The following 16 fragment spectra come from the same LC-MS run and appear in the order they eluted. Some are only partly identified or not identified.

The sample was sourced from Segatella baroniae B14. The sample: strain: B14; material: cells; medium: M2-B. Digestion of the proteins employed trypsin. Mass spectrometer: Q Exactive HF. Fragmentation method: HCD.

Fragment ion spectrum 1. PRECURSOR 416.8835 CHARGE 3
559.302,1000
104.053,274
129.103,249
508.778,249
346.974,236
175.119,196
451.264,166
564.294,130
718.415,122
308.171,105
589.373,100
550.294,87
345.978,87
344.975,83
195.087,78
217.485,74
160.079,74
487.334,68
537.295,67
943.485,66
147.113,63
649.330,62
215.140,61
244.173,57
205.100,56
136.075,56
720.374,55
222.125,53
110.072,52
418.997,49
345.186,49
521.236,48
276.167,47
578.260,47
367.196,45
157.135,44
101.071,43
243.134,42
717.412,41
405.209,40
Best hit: MTDREEALKR - fairly high, 95%
Share of listed intensity explained: 48%; Protein match: Iron uptake regulatory protein (PBR_1297, D8DTP6)
Fragment annotation:
104.053  immonium M
175.119  y1
205.100  a2
244.173  y4²⁺
451.264  y7²⁺
487.334  y4
508.778  y8²⁺
550.294  y9-H2O²⁺
559.302  y9²⁺

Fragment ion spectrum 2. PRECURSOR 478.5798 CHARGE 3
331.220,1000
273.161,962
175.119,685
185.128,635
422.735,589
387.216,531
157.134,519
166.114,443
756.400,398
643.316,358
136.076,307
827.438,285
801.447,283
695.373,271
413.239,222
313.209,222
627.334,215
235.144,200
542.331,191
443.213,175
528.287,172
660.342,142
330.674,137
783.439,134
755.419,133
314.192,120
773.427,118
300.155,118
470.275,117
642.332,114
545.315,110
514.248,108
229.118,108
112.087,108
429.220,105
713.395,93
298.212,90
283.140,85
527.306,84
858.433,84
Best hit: unknown
Part of the spectrum fits: LALDVDRR (2+), giving y1 175.119, b2 185.128, b3 298.212, y2 331.220, b4 413.239, y4 545.315, b6 627.334, y5 660.342, y6 773.427, b7 783.439

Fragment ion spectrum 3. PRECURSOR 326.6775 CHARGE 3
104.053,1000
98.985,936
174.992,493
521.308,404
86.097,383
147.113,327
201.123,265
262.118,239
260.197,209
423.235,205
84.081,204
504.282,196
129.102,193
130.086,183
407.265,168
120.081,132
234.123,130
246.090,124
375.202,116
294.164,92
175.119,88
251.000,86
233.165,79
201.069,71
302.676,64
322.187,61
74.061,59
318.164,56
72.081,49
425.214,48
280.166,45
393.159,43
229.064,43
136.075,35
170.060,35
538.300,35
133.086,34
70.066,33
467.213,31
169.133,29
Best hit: not identified

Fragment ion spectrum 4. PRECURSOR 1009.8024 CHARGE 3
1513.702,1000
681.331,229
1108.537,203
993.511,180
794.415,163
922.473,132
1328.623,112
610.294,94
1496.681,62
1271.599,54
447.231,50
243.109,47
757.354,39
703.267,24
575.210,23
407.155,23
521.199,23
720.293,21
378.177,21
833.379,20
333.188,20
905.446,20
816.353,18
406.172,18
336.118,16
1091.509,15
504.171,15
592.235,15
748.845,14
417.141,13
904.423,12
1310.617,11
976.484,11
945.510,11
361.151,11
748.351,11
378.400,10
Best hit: no confident match

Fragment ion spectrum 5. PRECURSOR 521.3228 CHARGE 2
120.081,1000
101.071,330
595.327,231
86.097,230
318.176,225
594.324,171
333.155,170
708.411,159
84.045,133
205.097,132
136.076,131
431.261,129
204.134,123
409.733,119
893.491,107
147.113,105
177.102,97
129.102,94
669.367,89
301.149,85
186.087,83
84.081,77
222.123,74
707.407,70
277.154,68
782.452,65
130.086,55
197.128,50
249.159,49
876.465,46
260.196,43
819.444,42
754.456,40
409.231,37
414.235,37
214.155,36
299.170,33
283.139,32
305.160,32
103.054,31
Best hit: RGEVINLLK - medium, 70%
Fragment annotation:
84.045  immonium E-H2O
84.081  immonium K-NH3
86.097  immonium L/I
129.102  y1-H2O
130.086  y1-NH3
147.113  y1
260.196  y2
669.367  b6
754.456  a7
782.452  b7
Probably mixed in: FGQIYLNGK (2+), giving y2 204.134, b2 205.097, y3 318.176, b3 333.155, y4 431.261, y5 594.324, y6 707.407

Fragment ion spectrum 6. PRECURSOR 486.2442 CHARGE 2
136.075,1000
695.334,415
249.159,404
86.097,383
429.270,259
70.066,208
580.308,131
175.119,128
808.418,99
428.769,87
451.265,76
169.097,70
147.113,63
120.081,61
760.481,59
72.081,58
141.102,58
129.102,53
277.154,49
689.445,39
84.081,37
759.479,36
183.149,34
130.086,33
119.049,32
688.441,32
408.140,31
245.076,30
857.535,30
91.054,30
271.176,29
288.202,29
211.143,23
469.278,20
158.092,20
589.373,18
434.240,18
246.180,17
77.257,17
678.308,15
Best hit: IYDFTANK - low, 50%
Fragment annotation:
84.081  immonium K-NH3
86.097  immonium L/I
120.081  immonium F
129.102  y1-H2O
130.086  y1-NH3
136.075  immonium Y
147.113  y1
249.159  a2
277.154  b2
580.308  y5
678.308  y6-NH3
695.334  y6

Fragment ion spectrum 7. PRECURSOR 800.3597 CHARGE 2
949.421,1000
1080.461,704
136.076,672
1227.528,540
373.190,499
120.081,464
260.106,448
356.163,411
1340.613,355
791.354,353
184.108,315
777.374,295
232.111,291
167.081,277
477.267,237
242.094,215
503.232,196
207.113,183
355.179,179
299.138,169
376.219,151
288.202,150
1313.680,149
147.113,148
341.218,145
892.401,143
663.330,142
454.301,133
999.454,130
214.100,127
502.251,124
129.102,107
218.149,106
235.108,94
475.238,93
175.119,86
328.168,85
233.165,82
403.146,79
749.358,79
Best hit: unassigned

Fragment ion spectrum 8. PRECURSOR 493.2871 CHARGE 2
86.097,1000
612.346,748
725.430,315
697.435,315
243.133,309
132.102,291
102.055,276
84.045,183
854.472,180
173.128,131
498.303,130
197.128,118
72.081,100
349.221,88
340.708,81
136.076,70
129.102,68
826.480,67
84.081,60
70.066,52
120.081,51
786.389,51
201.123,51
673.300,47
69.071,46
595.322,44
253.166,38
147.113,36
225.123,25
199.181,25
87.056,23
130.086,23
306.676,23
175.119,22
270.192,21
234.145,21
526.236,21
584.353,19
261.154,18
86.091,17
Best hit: LRIDNIEL - medium, 80%
Fragment annotation:
84.045  immonium E-H2O
86.097  immonium L/I
87.056  immonium N
102.055  immonium E
132.102  y1
243.133  y2-H2O
253.166  b2-NH3
270.192  b2
306.676  b5²⁺
498.303  b4
584.353  a5
595.322  b5-NH3
612.346  b5
697.435  a6
725.430  b6
826.480  a7
854.472  b7

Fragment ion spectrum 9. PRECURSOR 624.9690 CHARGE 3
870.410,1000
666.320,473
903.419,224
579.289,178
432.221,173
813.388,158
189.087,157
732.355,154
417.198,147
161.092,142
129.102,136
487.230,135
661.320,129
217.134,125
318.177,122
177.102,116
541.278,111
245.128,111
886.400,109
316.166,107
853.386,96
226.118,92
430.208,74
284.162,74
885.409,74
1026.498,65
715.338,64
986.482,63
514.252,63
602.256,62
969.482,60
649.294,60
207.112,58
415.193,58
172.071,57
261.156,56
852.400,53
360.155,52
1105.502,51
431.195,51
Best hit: not identified
Part of the spectrum fits: TSLDPFANGVGFSFNGNK (3+), giving b2 189.087, y2 261.156, y3 318.177, b4 417.198, y4 432.221, b5 514.252, y5 579.289, b6 661.320, y6 666.320, b7 732.355, y7 813.388, y8 870.410, b9 903.419, y9 969.482, y10 1026.498

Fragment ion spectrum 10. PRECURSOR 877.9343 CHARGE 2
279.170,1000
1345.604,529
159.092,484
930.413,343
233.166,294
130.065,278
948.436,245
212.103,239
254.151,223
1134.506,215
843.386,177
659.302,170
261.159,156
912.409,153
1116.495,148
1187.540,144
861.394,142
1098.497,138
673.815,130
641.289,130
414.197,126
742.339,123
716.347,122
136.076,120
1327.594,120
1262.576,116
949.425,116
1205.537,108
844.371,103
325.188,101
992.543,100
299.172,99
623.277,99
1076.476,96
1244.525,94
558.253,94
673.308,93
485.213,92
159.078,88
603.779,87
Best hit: unidentified

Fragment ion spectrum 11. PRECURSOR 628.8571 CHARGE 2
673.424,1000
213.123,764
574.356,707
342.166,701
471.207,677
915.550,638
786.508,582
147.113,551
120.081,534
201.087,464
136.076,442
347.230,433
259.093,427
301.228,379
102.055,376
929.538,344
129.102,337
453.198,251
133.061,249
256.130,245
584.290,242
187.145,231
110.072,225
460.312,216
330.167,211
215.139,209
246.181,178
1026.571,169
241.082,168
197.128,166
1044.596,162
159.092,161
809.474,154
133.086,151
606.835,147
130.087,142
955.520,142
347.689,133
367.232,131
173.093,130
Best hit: unidentified

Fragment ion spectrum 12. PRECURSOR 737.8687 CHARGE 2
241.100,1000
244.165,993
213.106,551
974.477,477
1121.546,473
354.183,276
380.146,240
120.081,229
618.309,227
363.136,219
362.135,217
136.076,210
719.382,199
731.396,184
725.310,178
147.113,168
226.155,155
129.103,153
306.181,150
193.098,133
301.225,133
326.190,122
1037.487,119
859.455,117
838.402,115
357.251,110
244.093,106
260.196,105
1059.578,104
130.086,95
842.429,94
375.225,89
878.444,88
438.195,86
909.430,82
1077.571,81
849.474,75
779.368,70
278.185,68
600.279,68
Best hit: no reliable match

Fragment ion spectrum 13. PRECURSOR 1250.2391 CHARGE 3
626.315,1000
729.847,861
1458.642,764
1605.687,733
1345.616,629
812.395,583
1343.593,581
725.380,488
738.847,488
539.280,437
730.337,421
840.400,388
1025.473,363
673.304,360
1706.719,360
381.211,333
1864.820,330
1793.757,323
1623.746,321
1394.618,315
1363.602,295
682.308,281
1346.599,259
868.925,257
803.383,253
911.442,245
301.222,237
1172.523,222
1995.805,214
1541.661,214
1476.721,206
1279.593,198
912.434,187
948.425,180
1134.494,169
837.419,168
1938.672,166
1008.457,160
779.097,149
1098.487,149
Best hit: no peptide assigned

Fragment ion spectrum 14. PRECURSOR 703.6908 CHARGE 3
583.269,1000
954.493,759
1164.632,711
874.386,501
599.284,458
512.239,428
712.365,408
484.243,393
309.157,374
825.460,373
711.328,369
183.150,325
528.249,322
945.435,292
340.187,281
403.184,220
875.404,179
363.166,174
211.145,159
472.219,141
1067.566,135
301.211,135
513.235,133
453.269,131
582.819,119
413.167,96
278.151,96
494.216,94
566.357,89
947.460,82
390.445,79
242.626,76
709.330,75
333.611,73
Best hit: no peptide assigned

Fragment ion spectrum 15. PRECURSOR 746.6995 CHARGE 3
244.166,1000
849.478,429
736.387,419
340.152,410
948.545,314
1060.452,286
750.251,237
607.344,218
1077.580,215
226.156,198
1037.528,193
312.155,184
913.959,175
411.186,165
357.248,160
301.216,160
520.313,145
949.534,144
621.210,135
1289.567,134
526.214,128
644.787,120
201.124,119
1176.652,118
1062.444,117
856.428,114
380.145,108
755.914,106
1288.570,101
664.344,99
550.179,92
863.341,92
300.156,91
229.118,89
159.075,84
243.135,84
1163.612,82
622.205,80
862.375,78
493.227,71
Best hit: unknown

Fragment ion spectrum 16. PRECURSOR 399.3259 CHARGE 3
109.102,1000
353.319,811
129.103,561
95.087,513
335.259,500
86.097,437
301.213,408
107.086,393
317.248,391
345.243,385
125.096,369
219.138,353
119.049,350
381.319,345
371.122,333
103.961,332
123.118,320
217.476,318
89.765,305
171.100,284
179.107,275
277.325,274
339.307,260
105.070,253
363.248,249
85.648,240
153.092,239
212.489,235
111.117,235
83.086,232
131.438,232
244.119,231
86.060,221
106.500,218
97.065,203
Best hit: no confident match